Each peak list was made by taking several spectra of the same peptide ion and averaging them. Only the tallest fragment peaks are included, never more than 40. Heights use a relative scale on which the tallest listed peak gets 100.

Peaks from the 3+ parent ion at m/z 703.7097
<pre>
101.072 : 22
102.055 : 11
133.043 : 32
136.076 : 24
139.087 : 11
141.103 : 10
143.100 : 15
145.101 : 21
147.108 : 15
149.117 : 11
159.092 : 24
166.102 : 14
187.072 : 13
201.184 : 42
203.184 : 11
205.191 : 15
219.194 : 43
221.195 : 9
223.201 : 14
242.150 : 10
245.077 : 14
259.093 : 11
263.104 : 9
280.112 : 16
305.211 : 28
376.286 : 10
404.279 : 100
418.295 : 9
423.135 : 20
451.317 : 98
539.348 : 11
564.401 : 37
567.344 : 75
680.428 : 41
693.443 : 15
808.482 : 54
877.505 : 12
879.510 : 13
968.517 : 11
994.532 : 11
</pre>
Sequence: (+304.21)-VYLQC(+57.02)FDADELK(+304.21)
Certainty: confident, 99%
Chemical formula: C81[13C]14H149N21[15N]2O28S | Theoretical neutral mass: 2108.1074 Da | Cleavages seen: 10 of 11 | Source protein: Glycerophosphodiester phosphodiesterase, periplasmic (glpQ, P09394) | Protein's organism: Escherichia coli | Residues whose order the peaks leave open: A8-D9
Fragment assignments: 101.072 imm(Q); 102.055 imm(E); 133.043 imm(C(cam)); 136.076 imm(Y); 187.072 internal DA; 242.150 internal LQ; 245.077 internal DE; 263.104 internal FD; 305.211 tag ion; 376.286 a1; 404.279 b1; 423.135 internal C(+57.02)FD; 451.317 y1; 539.348 a2; 564.401 y2; 567.344 b2; 680.428 b3; 693.443 y3; 808.482 b4; 879.510 y5; 968.517 b5; 994.532 y6

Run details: The sample was taken from Escherichia coli. These are HCD spectra.